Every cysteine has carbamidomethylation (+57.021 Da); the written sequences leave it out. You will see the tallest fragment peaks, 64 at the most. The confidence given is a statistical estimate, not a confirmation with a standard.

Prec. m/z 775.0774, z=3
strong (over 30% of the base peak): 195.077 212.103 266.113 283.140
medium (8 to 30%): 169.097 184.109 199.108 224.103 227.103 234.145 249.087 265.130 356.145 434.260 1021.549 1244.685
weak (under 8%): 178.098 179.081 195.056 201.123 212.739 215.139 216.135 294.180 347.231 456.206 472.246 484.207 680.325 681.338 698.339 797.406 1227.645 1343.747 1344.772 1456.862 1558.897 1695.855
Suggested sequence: NPAPEEGATLVPVRDETLSLSK
Reliability: fairly high, 90%
Chemical formula: C100H167N27O36 | Error: +1.6 ppm | Backbone bonds with an ion: 7 of 21 | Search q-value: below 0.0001 | Observed mass: 2322.210 Da
What each peak is: PA internal at 169.097, a(2) at 184.109, b(2)-NH3 at 195.077, PE-CO internal at 199.108, LS internal at 201.123, b(2) at 212.103, TL internal at 215.139, y(2)-H2O at 216.135, PE internal at 227.103, y(2) at 234.145, b(3)-H2O at 265.130, b(3)-NH3 at 266.113, b(3) at 283.140, y(3) at 347.231, PEE internal at 356.145, y(4) at 434.260, PEEGA internal at 484.207, y(11) at 1244.685, y(12) at 1343.747

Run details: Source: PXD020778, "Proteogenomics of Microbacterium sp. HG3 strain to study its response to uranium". The sample under study is from Microbacterium sp. Sample conditions: strain: HG3. Protein cleavage by trypsin. The spectra were recorded on Q Exactive HF.